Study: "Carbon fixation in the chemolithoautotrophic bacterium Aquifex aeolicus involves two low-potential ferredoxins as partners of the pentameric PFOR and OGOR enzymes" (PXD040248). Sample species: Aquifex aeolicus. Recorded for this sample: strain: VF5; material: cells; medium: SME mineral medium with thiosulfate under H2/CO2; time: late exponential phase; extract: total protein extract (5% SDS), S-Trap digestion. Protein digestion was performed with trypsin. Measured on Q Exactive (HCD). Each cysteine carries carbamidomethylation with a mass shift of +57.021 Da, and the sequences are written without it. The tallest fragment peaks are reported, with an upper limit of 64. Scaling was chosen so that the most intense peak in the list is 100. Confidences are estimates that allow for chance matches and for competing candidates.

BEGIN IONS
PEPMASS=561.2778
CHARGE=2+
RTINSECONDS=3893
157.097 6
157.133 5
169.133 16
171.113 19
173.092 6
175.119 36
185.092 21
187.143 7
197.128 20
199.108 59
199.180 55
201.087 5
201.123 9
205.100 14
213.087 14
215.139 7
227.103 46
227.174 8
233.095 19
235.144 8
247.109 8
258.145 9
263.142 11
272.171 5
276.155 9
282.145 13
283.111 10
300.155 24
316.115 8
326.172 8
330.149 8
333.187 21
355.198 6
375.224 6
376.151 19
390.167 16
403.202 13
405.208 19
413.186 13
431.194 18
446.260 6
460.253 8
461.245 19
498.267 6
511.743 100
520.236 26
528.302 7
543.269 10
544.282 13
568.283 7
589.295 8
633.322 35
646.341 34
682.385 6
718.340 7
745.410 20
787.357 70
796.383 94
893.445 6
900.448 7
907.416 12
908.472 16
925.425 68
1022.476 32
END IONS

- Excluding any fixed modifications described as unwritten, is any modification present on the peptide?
  None to report.

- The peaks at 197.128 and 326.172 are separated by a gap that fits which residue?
  The residue matching the gap of 129.044 is glutamate (E), residue mass 129.043.

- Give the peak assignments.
  169.133,a2
175.119,y1
197.128,b2
326.172,b3
390.167,int PEY
405.208,y3
511.743,y8^2+
520.236,y4
633.322,y5
796.383,y6
907.416,y7-H2O
925.425,y7
1022.476,y8

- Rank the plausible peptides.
    VPEYLDTER: 99%

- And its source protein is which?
  Uncharacterized protein aq_1534 (aq_1534, O67492), residues 41 to 49.